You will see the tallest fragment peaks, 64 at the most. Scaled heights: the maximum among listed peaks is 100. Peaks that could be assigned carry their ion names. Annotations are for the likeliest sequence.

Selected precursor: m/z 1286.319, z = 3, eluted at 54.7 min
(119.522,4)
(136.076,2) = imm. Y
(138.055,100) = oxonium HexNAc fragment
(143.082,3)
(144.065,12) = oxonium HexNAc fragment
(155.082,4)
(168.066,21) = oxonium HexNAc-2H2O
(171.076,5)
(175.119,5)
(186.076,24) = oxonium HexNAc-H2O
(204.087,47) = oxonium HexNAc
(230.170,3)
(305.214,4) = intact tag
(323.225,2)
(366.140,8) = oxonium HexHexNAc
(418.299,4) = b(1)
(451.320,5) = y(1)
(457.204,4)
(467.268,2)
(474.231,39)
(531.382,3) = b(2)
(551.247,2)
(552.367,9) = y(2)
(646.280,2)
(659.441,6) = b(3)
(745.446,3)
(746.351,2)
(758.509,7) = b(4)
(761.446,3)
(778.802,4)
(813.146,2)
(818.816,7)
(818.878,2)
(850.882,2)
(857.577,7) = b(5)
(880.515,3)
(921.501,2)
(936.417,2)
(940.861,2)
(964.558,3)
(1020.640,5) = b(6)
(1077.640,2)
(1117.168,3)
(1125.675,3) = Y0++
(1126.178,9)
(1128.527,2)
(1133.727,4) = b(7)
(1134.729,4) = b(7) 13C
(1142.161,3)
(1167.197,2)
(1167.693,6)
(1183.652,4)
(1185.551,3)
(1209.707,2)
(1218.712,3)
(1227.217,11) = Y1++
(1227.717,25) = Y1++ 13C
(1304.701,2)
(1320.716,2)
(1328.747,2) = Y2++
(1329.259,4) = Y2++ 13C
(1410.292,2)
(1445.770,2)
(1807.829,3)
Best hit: [+304.2071]-LLQVVYLHSNNITK[+304.2071] plus an N-glycan near 1607 Da; its composition is open
Estimated probability: 0.90
Observed mass: 3855.935 Da

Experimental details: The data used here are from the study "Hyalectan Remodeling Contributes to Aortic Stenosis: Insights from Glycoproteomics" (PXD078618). Sample origin: Homo sapiens. Sample conditions: material: aortic valve leaflet; extract: guanidine HCl extract, glycopeptide enriched (HILIC-Z); multiplexed groups: control valve, noncalcified and calcified regions of diseased valve, pooled reference. Digestion enzyme: trypsin. Tandem mass spectra were obtained on Orbitrap Ascend by means of HCD fragmentation.